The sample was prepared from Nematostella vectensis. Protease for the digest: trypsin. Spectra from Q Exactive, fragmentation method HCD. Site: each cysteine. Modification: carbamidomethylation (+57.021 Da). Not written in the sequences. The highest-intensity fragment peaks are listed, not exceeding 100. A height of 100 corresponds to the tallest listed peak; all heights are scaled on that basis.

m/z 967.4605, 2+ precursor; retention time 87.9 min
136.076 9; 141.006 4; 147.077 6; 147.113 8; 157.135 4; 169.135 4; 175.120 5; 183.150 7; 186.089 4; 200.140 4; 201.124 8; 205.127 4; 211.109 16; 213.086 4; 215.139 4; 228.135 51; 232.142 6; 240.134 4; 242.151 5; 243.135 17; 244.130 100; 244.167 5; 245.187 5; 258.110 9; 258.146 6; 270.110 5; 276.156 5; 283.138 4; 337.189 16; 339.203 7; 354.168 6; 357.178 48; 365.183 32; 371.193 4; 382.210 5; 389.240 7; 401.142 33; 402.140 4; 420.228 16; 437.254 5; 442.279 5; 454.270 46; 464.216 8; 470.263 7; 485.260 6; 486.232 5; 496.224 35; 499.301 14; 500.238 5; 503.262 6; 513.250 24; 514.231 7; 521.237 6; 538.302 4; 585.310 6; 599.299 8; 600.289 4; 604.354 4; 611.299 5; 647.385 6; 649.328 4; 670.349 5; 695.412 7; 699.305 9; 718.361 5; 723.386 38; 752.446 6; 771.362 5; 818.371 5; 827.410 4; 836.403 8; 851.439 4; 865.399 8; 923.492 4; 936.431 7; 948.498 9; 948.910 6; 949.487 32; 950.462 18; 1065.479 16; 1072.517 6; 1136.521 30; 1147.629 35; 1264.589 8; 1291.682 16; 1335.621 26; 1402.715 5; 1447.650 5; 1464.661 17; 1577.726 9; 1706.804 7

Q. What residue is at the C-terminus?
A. K, lysine.

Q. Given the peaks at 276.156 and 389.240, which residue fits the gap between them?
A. The spacing comes out at 113.084. That corresponds to leucine or isoleucine (L/I), residue mass 113.084.

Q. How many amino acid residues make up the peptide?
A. Residues: 17.

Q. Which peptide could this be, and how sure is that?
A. VQELEAQAEAM(+15.99)EAELEK
ID confidence: 99%

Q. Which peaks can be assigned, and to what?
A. 228.135 is b2+; 357.178 is b3+; 1136.521 is y10+; 1335.621 is y12+; 1464.661 is y13+; 211.109 is b2-NH3+; 1065.479 is y9+; 1577.726 is y14+; 865.399 is y7+; 599.299 is b5+; 1264.589 is y11+; 147.113 is y1+; 470.263 is b4+; 936.431 is y8+; 1706.804 is y15+; 389.240 is y3+; 1072.517 is y10-CH4SO+; 258.146 is y2-H2O+; 500.238 is internal-QELE; 718.361 is y6+; 276.156 is y2+; 1447.650 is y13-NH3+; 670.349 is b6+; 371.193 is internal-QEL; 851.439 is b8-H2O+; 200.140 is a2+

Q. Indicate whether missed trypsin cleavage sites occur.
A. It has none.